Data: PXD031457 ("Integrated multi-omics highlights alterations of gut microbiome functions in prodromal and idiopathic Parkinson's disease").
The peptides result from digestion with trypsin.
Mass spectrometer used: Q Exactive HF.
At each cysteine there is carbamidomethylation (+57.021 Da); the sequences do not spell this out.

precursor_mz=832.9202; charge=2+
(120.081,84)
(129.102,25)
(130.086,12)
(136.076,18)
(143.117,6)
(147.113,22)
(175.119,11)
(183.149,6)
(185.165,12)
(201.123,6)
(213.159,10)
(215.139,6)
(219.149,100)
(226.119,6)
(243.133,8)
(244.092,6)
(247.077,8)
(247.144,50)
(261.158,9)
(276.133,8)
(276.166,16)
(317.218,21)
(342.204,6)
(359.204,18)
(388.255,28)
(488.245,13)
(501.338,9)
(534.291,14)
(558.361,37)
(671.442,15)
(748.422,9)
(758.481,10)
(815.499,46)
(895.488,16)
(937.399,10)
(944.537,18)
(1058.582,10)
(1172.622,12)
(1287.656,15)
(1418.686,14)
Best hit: FVMDNNEGSLGLAGLK
Estimated confidence: 0.99
Not ruled out: none in contention
Modifications: none; Formula: C72H117N19O24S; Mass error: +1.1 ppm; Cleavages seen: 13 of 15; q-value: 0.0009; Observed mass: 1663.826 Da; Termini: one end was not made by the enzyme; Residues whose order the peaks leave open: F1-V2, G14-L15
Annotated peaks:
(120.081,84) = immonium F
(129.102,25) = y1-H2O
(130.086,12) = y1-NH3
(136.076,18) = n/a
(143.117,6) = n/a
(147.113,22) = y1
(175.119,11) = n/a
(183.149,6) = n/a
(185.165,12) = n/a
(201.123,6) = int SL
(213.159,10) = n/a
(215.139,6) = n/a
(219.149,100) = a2
(226.119,6) = n/a
(243.133,8) = n/a
(244.092,6) = int NE
(247.077,8) = n/a
(247.144,50) = b2
(261.158,9) = n/a
(276.133,8) = n/a
(276.166,16) = n/a
(317.218,21) = y3
(342.204,6) = n/a
(359.204,18) = n/a
(388.255,28) = y4
(488.245,13) = n/a
(501.338,9) = y5
(534.291,14) = n/a
(558.361,37) = y6
(671.442,15) = y7
(748.422,9) = n/a
(758.481,10) = y8
(815.499,46) = y9
(895.488,16) = n/a
(937.399,10) = n/a
(944.537,18) = y10
(1058.582,10) = y11
(1172.622,12) = y12
(1287.656,15) = y13
(1418.686,14) = y14